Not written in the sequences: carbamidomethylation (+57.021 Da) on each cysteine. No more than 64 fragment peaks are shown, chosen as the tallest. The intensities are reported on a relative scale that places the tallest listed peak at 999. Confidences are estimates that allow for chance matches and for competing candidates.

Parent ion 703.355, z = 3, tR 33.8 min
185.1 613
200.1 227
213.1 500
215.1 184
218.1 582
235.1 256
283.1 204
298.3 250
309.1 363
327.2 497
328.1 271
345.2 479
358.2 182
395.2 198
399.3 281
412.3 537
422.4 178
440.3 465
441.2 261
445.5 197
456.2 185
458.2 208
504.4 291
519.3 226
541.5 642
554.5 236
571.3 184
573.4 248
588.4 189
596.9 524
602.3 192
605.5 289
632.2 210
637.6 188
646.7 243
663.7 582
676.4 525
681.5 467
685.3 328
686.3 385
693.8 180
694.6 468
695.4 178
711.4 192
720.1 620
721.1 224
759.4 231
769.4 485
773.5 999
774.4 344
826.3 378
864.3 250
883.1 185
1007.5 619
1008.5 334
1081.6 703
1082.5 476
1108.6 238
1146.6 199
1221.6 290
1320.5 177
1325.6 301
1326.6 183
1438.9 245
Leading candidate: ETNILVLDEPTNHLDADAK
Certainty: 99%
Mods: none
Calculated mass: 2107.0433 Da
Cleavages seen: 10 of 18
Measured neutral mass: 2107.043 Da
Residues whose order the peaks leave open: E1-N3, D8-E9, P10-N12, D15-D17, A18-K19
Peak annotations: y2-H2O 200.1, b2-H2O 213.1, y2 218.1, b3-H2O 327.2, b3 345.2, b4-H2O 440.3, b4 458.2, y5 519.3, y10(2+) 541.5, b5 571.3, y6 632.2, y12(2+) 663.7, y13(2+) 720.1, y7 769.4, y15(2+) 826.3, y10 1081.6, y10 M+1 1082.5, y12 1325.6, y12 M+1 1326.6, y13 1438.9

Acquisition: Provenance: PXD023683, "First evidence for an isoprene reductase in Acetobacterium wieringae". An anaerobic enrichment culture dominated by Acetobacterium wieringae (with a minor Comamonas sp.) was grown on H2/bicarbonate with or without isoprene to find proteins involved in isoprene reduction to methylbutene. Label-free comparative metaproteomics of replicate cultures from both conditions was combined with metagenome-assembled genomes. The sample: organism: enrichment culture (Acetobacterium wieringae and Comamonas sp.); material: cells; medium: H2/bicarbonate minimal medium; treatment: isoprene; time: 10 days. The proteins underwent trypsin digestion. Instrument and fragmentation method: Orbitrap Fusion Lumos, HCD. Fragment masses are of low resolution, good to about 0.5 m/z.